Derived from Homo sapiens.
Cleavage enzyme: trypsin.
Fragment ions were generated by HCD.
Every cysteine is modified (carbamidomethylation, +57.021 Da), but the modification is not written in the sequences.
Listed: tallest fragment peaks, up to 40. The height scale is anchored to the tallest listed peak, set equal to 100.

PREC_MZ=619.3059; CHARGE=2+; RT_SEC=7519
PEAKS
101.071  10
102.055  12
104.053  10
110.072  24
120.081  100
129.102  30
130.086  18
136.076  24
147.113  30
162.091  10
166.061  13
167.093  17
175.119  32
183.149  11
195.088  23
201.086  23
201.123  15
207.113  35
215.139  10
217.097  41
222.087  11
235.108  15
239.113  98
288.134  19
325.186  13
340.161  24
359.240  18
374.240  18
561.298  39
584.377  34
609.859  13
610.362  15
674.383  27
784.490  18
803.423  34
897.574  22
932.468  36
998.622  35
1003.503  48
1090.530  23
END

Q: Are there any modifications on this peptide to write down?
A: No.

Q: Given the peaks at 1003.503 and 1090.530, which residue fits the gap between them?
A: For a gap of 87.027, the match is serine (S), with residue mass 87.032.

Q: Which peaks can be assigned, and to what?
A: imm. E at 102.055; imm. F at 120.081; y1 at 175.119; int(AE) at 201.086; int(IS) at 201.123; a2 at 207.113; b2-H2O at 217.097; b2 at 235.108; b3-H2O at 288.134; y3 at 359.240; y5 at 561.298; y6 at 674.383; y7 at 803.423; y8 at 932.468; y9 at 1003.503; y10 at 1090.530

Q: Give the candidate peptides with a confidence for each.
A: FSAEEISDAIR
Assignment confidence: 99%

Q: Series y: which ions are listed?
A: y1, y3, y5, y6, y7, y8, y9 and y10.